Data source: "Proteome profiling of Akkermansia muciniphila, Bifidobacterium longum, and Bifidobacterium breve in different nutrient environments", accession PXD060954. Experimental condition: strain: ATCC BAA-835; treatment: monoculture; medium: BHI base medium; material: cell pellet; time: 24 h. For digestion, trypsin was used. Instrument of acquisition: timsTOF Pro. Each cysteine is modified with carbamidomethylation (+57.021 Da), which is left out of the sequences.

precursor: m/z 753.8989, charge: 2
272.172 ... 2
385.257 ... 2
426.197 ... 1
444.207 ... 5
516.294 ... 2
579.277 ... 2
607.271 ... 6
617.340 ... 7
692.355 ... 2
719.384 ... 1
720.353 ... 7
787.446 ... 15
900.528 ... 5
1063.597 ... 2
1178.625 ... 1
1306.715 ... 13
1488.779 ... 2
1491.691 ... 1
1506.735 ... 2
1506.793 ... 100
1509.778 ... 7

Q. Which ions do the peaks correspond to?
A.
p 1506.79
y7 787.45
y11 1306.72
b6 720.35
y5 617.34
b5 607.27
b4 444.21
y8 900.53
y9 1063.60
a6 692.36
y4 516.29
y3 385.26
a5 579.28
y2 272.17
y10 1178.63
b4-18 426.20

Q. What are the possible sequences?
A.
  AEKDYIGLTMLPR (confidence 0.99)

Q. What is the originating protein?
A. Small ribosomal subunit protein uS14 (rpsN, B2UP25), residues 29 to 41.

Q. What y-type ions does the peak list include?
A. y2, y3, y4, y5, y7, y8, y9, y10 and y11.

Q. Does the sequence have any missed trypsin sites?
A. 1 found, after K3.

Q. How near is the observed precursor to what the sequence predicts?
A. theoretical_mz=753.9029; error=-5.3 ppm.